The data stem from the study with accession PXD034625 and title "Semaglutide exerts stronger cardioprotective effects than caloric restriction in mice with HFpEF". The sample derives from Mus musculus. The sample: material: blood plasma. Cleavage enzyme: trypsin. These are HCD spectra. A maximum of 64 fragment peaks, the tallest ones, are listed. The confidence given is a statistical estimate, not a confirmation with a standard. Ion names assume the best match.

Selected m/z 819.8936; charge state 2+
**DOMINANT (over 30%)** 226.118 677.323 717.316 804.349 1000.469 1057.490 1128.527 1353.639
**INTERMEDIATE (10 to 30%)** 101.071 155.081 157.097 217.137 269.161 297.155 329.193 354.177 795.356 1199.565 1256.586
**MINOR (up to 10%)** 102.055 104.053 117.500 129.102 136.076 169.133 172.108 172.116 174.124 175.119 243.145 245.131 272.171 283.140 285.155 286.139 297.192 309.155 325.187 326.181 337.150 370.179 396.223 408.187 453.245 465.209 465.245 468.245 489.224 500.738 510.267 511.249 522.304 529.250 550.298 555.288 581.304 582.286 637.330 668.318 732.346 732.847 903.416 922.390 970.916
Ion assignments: 101.071 imm(Q) | 104.053 imm(M) | 129.102 a2 | 155.081 int PG | 157.097 b2 | 175.119 y1 | 226.118 int QP | 283.140 int GQP | 285.155 b3 | 297.155 int PGAA | 325.187 int AGPV | 329.193 y3 | 354.177 int QPGA | 489.224 y4 | 500.738 y9++ | 510.267 b6 | 529.250 y10++ | 581.304 b7 | 668.318 y14-H2O++ | 677.323 y14++ | 717.316 y6 | 732.346 y15-H2O++ | 732.847 y15-H2O++ 13C | 804.349 y7 | 903.416 y8 | 1000.469 y9 | 1057.490 y10 | 1128.527 y11 | 1199.565 y12 | 1256.586 y13 | 1353.639 y14
Candidate: VGQPGAAGPVSPMC(+57.02)PGR isolated at M+1
Conf.: likely
Other possibilities: VGQ(+0.98)PGAAGPVSPMC(+57.02)PGR - unlikely
Protein match: Alpha-2-HS-glycoprotein (Ahsg, P29699)
Neutral mass: 1637.773 Da (M+1 peak)